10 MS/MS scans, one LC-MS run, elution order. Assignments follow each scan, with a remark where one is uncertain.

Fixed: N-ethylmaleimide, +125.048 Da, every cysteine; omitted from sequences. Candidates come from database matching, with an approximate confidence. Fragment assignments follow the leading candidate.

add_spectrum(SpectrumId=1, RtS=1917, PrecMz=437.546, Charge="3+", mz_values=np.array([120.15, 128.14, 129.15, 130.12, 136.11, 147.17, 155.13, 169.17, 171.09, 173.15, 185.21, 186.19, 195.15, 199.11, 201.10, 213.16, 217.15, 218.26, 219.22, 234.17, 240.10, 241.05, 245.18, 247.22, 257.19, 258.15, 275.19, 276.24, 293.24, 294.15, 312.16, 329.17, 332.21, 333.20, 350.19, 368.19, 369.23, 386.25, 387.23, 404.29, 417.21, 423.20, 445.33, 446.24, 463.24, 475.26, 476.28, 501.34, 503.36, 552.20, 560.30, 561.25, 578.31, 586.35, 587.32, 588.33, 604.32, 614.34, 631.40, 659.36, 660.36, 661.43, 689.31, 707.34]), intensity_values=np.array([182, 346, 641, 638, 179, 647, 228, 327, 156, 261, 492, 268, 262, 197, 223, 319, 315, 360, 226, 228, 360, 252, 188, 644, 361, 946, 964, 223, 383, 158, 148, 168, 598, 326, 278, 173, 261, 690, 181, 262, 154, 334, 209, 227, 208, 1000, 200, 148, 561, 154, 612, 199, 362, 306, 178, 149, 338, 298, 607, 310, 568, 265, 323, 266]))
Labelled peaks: 147.17 [y1] | 275.19 [y2] | 404.29 [y3] | 475.26 [y4] | 604.32 [y5] | 293.24 [b2] | 350.19 [b3] | 463.24 [b4] | 707.34 [b6] | 129.15 [y1-H2O] | 257.19 [y2-H2O] | 332.21 [b3-H2O] | 128.14 [a1] | 445.33 [b8-H2O++ or b4-H2O] | 578.31 [b5 or y10++] | 476.28 [y4 13C]
Putative peptide: [Acetyl]-LHGLDEEAEQK - 85%
Residues the ladder does not order: L1-H2, D5-E6

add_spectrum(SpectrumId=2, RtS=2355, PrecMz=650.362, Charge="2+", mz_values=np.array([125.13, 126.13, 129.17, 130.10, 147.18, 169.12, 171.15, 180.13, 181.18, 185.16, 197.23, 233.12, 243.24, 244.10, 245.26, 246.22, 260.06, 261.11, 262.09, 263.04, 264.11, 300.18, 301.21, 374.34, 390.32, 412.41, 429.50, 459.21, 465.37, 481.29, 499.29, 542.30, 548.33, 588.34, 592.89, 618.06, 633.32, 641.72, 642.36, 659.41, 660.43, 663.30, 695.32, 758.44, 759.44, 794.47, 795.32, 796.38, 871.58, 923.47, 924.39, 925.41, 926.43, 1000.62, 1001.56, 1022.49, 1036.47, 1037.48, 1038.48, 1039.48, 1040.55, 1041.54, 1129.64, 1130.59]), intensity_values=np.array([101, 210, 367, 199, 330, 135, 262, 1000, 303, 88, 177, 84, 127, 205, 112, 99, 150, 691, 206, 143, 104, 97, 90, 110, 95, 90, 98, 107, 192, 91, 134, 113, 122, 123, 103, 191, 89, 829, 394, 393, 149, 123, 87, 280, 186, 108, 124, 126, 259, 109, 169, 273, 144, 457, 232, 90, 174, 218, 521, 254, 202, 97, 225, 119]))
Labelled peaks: 147.18 [y1] | 459.21 [y4] | 588.34 [y5] | 659.41 [y6] | 758.44 [y7] | 871.58 [y8] | 1000.62 [y9] | 1129.64 [y10] | 171.15 [b1] | 300.18 [b2] | 542.30 [b4] | 129.17 [y1-H2O] | 243.24 [y2-NH3] | 695.32 [b6-NH3] | 1022.49 [b9-H2O] | 641.72 [p-H2O++] | 660.43 [y6 13C] | 1001.56 [y9 13C] | 1130.59 [y10 13C]
Putative peptide: [Acetyl]-KEELVAEQAIK - 60% or [Acetyl]-KEELVAEQALK - 30%

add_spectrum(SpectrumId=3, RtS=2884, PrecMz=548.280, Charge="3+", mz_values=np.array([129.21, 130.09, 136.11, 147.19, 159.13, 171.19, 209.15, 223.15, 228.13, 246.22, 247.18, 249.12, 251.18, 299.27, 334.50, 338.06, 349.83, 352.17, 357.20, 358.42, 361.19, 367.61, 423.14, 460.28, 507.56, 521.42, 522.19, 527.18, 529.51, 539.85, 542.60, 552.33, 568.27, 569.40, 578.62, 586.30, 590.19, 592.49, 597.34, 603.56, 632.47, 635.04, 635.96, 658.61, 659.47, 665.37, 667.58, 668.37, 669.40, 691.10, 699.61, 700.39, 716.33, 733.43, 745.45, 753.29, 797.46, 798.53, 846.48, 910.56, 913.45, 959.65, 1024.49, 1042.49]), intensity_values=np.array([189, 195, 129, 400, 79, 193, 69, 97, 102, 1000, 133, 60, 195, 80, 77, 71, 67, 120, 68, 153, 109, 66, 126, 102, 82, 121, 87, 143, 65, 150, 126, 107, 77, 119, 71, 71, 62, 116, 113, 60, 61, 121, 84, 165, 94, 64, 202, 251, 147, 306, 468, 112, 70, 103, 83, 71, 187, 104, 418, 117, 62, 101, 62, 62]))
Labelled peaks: 147.19 [y1] | 246.22 [y2] | 361.19 [y3] | 460.28 [y4] | 597.34 [y5] | 299.27 [y5++] | 668.37 [y6] | 797.46 [y7] | 910.56 [y8] | 529.51 [y9++] | 171.19 [b1] | 357.20 [b2] | 586.30 [b4] | 733.43 [b5] | 846.48 [b6] | 592.49 [b9++] | 699.61 [b11++] | 129.21 [y1-H2O] | 130.09 [y1-NH3] | 228.13 [y2-H2O] | 635.04 [y11-H2O++] | 568.27 [b4-H2O] | 569.40 [b4-NH3] | 716.33 [b5-NH3] | 542.60 [p-H2O+++] | 159.13 [Imm-W] | 798.53 [y7 13C]
Putative peptide: [Acetyl]-KWQTM[Oxidation]IEAHVDVK - 90%
Residues the ladder does not order: Q3-T4

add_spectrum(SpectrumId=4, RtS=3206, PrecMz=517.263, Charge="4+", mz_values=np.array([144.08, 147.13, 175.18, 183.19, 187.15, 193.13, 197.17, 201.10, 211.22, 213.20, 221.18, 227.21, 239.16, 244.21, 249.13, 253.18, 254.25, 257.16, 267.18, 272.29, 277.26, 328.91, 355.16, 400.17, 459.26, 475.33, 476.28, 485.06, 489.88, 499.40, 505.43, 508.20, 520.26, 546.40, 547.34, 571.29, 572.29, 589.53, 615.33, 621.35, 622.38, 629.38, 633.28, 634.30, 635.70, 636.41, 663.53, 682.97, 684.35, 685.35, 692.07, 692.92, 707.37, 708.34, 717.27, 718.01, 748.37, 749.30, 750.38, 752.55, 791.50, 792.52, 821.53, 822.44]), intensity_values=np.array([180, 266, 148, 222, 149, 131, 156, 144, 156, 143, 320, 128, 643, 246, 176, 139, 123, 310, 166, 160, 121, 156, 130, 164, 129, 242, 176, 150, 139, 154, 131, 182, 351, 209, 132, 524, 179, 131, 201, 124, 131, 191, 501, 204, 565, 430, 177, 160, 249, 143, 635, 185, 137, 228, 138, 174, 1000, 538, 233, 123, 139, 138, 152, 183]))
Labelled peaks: 147.13 [y1] | 475.33 [y4] | 546.40 [y5] | 633.28 [y6] | 663.53 [y11++] | 692.07 [y12++] | 748.37 [y13++] | 684.35 [b5] | 635.70 [b10++] | 717.27 [b11++] | 615.33 [y6-H2O] | 571.29 [b4 or b9++] | 634.30 [y6 13C] | 685.35 [b5 13C]
Putative peptide: [Acetyl]-NREELGFRPEYSASQLK - 40%

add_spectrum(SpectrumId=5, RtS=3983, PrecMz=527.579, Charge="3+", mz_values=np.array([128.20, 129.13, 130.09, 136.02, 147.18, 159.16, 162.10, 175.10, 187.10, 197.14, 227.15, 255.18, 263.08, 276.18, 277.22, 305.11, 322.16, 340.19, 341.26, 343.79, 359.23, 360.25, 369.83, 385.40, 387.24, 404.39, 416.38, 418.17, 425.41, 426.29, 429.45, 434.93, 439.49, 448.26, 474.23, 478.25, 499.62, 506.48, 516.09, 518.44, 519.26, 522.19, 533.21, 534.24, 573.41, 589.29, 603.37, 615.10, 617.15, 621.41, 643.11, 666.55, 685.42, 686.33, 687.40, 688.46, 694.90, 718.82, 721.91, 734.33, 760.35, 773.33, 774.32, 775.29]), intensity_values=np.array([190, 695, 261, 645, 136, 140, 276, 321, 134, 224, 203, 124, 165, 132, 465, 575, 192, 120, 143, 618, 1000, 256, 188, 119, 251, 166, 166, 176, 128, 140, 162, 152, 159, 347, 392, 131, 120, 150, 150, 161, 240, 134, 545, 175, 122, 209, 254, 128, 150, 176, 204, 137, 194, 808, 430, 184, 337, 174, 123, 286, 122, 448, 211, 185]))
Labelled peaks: 175.10 [y1] | 359.23 [y3] | 474.23 [y4] | 589.29 [y5] | 686.33 [y6] | 343.79 [y6++] | 773.33 [y7] | 387.24 [y7++] | 305.11 [b2] | 418.17 [b3] | 533.21 [b4] | 448.26 [b7++] | 694.90 [b12-H2O++] | 162.10 [a1] | 277.22 [a2] | 136.02 [Imm-Y] | 360.25 [y3 13C] | 534.24 [b4 13C] | 687.40 [y6 13C] | 774.32 [y7 13C]
Putative peptide: [Delta:H(2)C(2)]-YDLDFKSPDDPSR - 90%
Residues the ladder does not order: Y1-D2, F5-K6, P11-S12

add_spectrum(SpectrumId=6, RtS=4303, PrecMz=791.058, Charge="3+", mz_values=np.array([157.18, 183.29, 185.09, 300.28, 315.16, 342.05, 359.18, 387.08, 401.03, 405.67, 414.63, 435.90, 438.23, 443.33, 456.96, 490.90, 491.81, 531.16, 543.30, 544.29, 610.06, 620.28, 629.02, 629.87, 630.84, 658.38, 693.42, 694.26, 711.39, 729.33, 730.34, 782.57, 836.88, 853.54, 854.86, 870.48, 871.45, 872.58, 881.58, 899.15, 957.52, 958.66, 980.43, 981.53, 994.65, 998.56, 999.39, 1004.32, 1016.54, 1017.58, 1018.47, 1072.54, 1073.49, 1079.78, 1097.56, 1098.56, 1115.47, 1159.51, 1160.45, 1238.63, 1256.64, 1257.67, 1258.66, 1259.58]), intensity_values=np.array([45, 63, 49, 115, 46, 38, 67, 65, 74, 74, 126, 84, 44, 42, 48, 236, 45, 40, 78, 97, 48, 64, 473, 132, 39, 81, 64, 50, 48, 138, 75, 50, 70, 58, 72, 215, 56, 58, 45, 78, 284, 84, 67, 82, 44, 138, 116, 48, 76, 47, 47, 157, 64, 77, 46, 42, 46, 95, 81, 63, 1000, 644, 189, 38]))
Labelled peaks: 359.18 [y3] | 543.30 [y5] | 658.38 [y6] | 870.48 [y8] | 435.90 [y8++] | 957.52 [y9] | 1072.54 [y10] | 1159.51 [y11] | 1256.64 [y12] | 629.02 [y12++] | 729.33 [b7] | 414.63 [b8++] | 1016.54 [b10] | 1115.47 [b11] | 157.18 [y1-H2O] | 1238.63 [y12-H2O] | 711.39 [b7-H2O] | 1097.56 [b11-H2O] | 730.34 [b7 13C] | 958.66 [y9 13C] | 1017.58 [b10 13C] | 1073.49 [y10 13C] | 1160.45 [y11 13C] | 1257.67 [y12 13C]
Putative peptide: [Acetyl]-EDKGTGVVTSVPSDSPDDIAALR - 40% or [Acetyl]-EDKGTGVVTSVPSDSPDDLAALR - 20%

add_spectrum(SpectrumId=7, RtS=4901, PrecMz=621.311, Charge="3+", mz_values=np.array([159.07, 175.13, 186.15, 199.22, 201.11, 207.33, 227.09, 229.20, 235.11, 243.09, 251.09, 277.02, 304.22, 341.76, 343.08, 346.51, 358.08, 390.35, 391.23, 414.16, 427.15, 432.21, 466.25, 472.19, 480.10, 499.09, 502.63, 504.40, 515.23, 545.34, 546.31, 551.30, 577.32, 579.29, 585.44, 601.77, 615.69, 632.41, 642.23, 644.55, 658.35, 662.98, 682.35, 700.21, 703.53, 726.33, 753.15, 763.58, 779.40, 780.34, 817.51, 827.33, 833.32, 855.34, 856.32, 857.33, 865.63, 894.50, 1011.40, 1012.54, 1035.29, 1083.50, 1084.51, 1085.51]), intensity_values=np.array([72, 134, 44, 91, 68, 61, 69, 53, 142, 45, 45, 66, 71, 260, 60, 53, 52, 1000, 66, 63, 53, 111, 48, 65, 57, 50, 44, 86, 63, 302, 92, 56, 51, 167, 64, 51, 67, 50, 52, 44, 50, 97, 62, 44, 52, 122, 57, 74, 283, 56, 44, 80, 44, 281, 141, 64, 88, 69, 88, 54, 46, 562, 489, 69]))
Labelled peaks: 175.13 [y1] | 304.22 [y2] | 432.21 [y3] | 545.34 [y4] | 682.35 [y5] | 341.76 [y5++] | 779.40 [y6] | 390.35 [y6++] | 894.50 [y7] | 504.40 [y8++] | 642.23 [y10++] | 466.25 [b4] | 579.29 [b5] | 726.33 [b6] | 855.34 [b7] | 1083.50 [b9] | 414.16 [y3-H2O] | 186.15 [a2] | 551.30 [a5] | 546.31 [y4 13C] | 780.34 [y6 13C] | 856.32 [b7 13C] | 1084.51 [b9 13C]
Putative peptide: RGETIFEIDPHLQER and a sodium ion in place of a proton (+21.982 Da), position not fixed by the fragments - 90%

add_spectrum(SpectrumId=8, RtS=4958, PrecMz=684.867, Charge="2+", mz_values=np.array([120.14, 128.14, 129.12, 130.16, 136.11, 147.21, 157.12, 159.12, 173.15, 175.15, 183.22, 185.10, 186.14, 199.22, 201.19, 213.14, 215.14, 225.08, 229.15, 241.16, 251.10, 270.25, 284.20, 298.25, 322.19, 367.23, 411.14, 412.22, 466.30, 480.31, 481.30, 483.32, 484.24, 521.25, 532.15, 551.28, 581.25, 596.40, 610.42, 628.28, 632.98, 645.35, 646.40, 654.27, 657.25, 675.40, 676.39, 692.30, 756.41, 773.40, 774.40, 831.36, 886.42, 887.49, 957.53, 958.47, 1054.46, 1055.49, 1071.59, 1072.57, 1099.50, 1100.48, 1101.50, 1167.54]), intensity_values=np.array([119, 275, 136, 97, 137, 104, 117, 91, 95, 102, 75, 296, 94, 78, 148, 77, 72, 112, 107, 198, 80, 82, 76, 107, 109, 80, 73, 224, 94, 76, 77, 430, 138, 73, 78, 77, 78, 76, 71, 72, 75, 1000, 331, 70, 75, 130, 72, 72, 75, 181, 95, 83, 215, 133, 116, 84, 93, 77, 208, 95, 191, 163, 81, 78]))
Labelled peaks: 175.15 [y1] | 322.19 [y2] | 645.35 [y5] | 773.40 [y6] | 886.42 [y7] | 957.53 [y8] | 1071.59 [y9] | 185.10 [b2] | 298.25 [b3] | 412.22 [b4] | 483.32 [b5] | 596.40 [b6] | 756.41 [y6-NH3] | 1167.54 [y10-NH3] | 466.30 [b5-NH3] | 270.25 [a3] | 157.12 [a2 or y1-H2O] | 120.14 [Imm-F] | 484.24 [b5 13C] | 646.40 [y5 13C] | 774.40 [y6 13C] | 887.49 [y7 13C] | 958.47 [y8 13C] | 1072.57 [y9 13C]
Putative peptide: [Acetyl]-AALNALQPPEFR - 85%
Residues the ladder does not order: A1-A2, P8-E10

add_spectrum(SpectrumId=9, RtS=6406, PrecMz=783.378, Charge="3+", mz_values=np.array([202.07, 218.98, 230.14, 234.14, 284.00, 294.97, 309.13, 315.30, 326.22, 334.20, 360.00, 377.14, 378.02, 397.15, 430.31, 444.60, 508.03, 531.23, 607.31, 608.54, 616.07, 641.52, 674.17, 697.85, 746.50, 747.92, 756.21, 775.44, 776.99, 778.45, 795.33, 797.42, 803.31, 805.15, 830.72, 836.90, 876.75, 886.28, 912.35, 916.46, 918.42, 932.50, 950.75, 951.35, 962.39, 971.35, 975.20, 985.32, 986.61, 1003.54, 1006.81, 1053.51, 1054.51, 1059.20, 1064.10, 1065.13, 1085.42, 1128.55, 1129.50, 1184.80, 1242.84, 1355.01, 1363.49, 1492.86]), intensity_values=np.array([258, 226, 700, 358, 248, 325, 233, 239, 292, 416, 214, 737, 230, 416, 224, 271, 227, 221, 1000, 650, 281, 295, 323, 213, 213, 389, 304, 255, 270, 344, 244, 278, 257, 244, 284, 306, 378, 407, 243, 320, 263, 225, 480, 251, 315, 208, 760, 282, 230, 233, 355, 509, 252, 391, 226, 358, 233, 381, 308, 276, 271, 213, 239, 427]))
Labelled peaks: 234.14 [y2] | 397.15 [y3] | 607.31 [y5] | 1128.55 [y9] | 746.50 [y12++] | 803.31 [y13++] | 876.75 [y14++] | 985.32 [y16++] | 1059.20 [y17++] | 230.14 [b2] | 377.14 [b3] | 202.07 [a2] | 776.99 [p-H2O+++] | 378.02 [b3 13C] | 1129.50 [y9 13C]
Putative peptide: NDFAFM[Oxidation]LHLIDQYDPLYSK via the M+2 peak - 99%
Residues the ladder does not order: N1-D2, A4-F5, H8-I10, D11-D14, P15-L16, S18-K19

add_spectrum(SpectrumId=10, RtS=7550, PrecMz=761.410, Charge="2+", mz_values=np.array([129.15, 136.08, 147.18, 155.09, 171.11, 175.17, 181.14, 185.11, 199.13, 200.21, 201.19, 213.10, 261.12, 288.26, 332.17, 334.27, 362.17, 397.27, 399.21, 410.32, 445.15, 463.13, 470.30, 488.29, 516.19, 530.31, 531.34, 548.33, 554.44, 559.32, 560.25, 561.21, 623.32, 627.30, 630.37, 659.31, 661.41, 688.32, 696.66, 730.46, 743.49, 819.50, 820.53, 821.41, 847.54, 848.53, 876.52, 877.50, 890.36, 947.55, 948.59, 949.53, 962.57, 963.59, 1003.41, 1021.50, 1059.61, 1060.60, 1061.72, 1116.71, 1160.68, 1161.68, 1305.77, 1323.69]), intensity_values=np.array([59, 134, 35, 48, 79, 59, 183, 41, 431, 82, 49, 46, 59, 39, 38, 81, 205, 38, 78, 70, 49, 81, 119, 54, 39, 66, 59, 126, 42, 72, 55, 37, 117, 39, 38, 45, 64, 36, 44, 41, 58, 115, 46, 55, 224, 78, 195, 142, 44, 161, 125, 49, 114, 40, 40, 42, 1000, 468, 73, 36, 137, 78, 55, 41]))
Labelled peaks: 175.17 [y1] | 288.26 [y2] | 548.33 [y4] | 661.41 [y5] | 847.54 [y6] | 962.57 [y7] | 1059.61 [y8] | 1160.68 [y9] | 1323.69 [y10] | 199.13 [b2] | 362.17 [b3] | 463.13 [b4] | 560.25 [b5] | 1305.77 [y10-H2O] | 181.14 [b2-H2O] | 445.15 [b4-H2O] | 171.11 [a2] | 334.27 [a3] | 136.08 [Imm-Y] | 848.53 [y6 13C] | 963.59 [y7 13C] | 1060.60 [y8 13C] | 1161.68 [y9 13C]
Putative peptide: [Acetyl]-VGYTPDWIFLLR - 85%
Residues the ladder does not order: V1-G2, F9-L10

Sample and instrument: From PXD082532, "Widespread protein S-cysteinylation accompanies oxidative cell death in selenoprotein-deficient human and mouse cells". Species in the dataset: Homo sapiens and Mus musculus. Sample conditions: extract: in-gel tryptic digest. The proteins had been digested by trypsin. The fragmentation method was HCD, and the measurements were made on Orbitrap Fusion Lumos. Fragments were measured at unit resolution, so match them within 0.5 m/z.